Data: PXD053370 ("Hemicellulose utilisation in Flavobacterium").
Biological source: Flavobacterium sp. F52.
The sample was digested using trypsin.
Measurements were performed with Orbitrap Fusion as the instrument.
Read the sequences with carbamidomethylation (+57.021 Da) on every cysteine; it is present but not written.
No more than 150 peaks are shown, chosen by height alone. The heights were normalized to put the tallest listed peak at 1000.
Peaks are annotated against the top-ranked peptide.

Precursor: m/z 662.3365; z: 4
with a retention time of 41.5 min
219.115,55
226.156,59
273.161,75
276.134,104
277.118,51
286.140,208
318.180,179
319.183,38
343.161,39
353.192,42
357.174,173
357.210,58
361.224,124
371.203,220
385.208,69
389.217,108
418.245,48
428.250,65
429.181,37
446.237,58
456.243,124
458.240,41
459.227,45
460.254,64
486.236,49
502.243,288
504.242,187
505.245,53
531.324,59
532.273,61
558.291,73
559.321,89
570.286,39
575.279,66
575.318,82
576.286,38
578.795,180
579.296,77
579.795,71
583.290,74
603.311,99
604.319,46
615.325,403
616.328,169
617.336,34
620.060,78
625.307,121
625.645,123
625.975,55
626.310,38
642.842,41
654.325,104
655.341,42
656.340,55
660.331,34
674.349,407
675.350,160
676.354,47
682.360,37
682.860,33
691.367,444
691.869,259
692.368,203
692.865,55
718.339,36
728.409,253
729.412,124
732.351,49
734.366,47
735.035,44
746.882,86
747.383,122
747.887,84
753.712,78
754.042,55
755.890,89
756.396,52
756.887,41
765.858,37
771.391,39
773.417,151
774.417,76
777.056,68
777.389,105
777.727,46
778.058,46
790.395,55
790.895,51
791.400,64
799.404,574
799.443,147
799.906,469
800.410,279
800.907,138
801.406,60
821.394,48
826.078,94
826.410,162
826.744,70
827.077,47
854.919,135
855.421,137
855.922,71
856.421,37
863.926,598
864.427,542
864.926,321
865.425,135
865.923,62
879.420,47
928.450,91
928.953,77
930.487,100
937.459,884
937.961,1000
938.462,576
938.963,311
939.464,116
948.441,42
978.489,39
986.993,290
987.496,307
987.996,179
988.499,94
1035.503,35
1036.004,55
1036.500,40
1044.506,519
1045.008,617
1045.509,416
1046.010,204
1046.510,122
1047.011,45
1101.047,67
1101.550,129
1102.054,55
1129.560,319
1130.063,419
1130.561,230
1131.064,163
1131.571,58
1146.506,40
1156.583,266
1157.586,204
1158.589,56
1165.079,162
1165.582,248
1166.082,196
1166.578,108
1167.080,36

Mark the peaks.
226.156 [int PK]; 276.134 [int FAG]; 277.118 [int FE]; 286.140 [int GLD]; 318.180 [b3]; 319.183 [b3 isotope]; 353.192 [y3-H2O]; 357.174 [int AGLD]; 361.224 [a4]; 371.203 [y3]; 385.208 [int GLDV]; 389.217 [b4]; 418.245 [a5]; 429.181 [int PEMA]; 446.237 [b5]; 486.236 [int KPEM]; 502.243 [y4]; 531.324 [a6]; 559.321 [b6]; 570.286 [y10-NH3²⁺]; 578.795 [y10²⁺]; 579.296 [y10²⁺ isotope]; 579.795 [y10²⁺ 2nd isotope]; 583.290 [int PKPEM]; 615.325 [y5]; 616.328 [y5 isotope]; 617.336 [y5 2nd isotope]; 625.307 [y16³⁺]; 625.645 [y16³⁺ isotope]; 625.975 [y16³⁺ 2nd isotope]; 626.310 [y16³⁺ 3rd isotope]; 642.842 [y11²⁺]; 654.325 [int PKPEMA]; 656.340 [b7-H2O]; 674.349 [b7]; 675.350 [b7 isotope]; 676.354 [b7 2nd isotope]; 682.360 [y12-H2O²⁺]; 682.860 [y12-H2O²⁺ isotope]; 691.367 [y12²⁺]; 691.869 [y12²⁺ isotope]; 692.368 [y12²⁺ 2nd isotope]; 692.865 [y12²⁺ 3rd isotope]; 728.409 [y6]; 729.412 [y6 isotope]; 734.366 [y19³⁺]; 746.882 [y13-H2O²⁺]; 747.383 [y13-NH3²⁺]; 747.887 [y13-NH3²⁺ isotope]; 755.890 [y13²⁺]; 756.396 [y13²⁺ isotope]; 773.417 [b8]; 774.417 [b8 isotope]; 777.056 [y21³⁺]; 777.389 [y21³⁺ isotope]; 777.727 [y21³⁺ 2nd isotope]; 778.058 [y21³⁺ 3rd isotope]; 790.395 [y14-H2O²⁺]; 790.895 [y14-H2O²⁺ isotope]; 791.400 [y14-H2O²⁺ 2nd isotope]; 799.404 [y14²⁺]; 799.443 [y7]; 799.906 [y14²⁺ isotope]; 800.410 [y14²⁺ 2nd isotope]; 800.907 [y14²⁺ 3rd isotope]; 826.078 [y22³⁺]; 826.410 [y22³⁺ isotope]; 826.744 [y22³⁺ 2nd isotope]; 827.077 [y22³⁺ 3rd isotope]; 854.919 [y15-H2O²⁺]; 855.421 [y15-H2O²⁺ isotope]; 855.922 [y15-H2O²⁺ 2nd isotope]; 856.421 [y15-H2O²⁺ 3rd isotope]; 863.926 [y15²⁺]; 864.427 [y15²⁺ isotope]; 864.926 [y15²⁺ 2nd isotope]; 865.425 [y15²⁺ 3rd isotope]; 928.450 [y16-H2O²⁺]; 928.953 [y16-H2O²⁺ isotope]; 930.487 [y8]; 937.459 [y16²⁺]; 937.961 [y16²⁺ isotope]; 938.462 [y16²⁺ 2nd isotope]; 938.963 [y16²⁺ 3rd isotope]; 978.489 [y17-NH3²⁺]; 986.993 [y17²⁺]; 987.496 [y17²⁺ isotope]; 987.996 [y17²⁺ 2nd isotope]; 988.499 [y17²⁺ 3rd isotope]; 1035.503 [y18-H2O²⁺]; 1036.004 [y18-H2O²⁺ isotope]; 1036.500 [y18-H2O²⁺ 2nd isotope]; 1044.506 [y18²⁺]; 1045.008 [y18²⁺ isotope]; 1045.509 [y18²⁺ 2nd isotope]; 1046.010 [y18²⁺ 3rd isotope]; 1101.047 [y19²⁺]; 1101.550 [y19²⁺ isotope]; 1102.054 [y19²⁺ 2nd isotope]; 1129.560 [y20²⁺]; 1130.063 [y20²⁺ isotope]; 1130.561 [y20²⁺ 2nd isotope]; 1131.064 [y20²⁺ 3rd isotope]; 1156.583 [y10]; 1157.586 [y10 isotope]; 1158.589 [y10 2nd isotope]; 1165.079 [y21²⁺]; 1165.582 [y21²⁺ isotope]; 1166.082 [y21²⁺ 2nd isotope]; 1166.578 [y21²⁺ 3rd isotope]

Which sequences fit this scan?
VAFAGLDVFESEPKPEMAILMHSK
Posterior probability: 99%
Next best: none

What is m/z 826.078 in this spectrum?
m/z 826.078 is identified as y22³⁺, representing the last 22 residues (FAGLDVFESEPKPEMAILMHSK), charge 3+.